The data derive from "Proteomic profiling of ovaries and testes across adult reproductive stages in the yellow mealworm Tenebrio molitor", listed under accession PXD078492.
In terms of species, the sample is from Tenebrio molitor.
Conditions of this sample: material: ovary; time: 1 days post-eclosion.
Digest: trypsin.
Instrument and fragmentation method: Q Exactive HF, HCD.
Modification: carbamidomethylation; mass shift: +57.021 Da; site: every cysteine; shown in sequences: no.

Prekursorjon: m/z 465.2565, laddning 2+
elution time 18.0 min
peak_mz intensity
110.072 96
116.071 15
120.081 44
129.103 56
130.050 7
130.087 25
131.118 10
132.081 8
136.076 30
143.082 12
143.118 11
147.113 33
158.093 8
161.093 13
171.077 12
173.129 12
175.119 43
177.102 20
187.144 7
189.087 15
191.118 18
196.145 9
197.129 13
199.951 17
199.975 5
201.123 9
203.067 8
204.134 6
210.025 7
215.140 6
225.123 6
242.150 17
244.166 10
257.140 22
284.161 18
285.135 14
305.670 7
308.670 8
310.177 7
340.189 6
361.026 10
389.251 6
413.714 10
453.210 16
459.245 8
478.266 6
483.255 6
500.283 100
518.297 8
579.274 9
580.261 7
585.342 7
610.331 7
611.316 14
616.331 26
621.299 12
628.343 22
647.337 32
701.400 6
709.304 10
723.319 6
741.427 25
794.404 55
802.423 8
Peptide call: STLQPVER, secure
Modified residues: none; Molecular formula: C39H68N12O14; Monoisotopic mass: 928.4978 Da; Error: +0.7 ppm; Share of listed intensity explained: 26%; Protein: Heat shock protein 70 (GEV33_009850, A0A8J6HEA0); Position in protein: 296-303; Taxon: Tenebrio molitor
Labelled peaks: 158.093 -> y_1-NH3; 161.093 -> a_2; 171.077 -> b_2-H2O; 175.119 -> y_1; 189.087 -> b_2; 284.161 -> b_3-H2O; 305.670 -> y_5-H2O++; 483.255 -> y_4-NH3; 500.283 -> y_4; 610.331 -> y_5-H2O; 611.316 -> y_5-NH3; 628.343 -> y_5; 741.427 -> y_6
Probably co-isolated: HFEETLR (2+), giving 285.135 -> b_2; 389.251 -> y_3; 518.297 -> y_4; 647.337 -> y_5; 794.404 -> y_6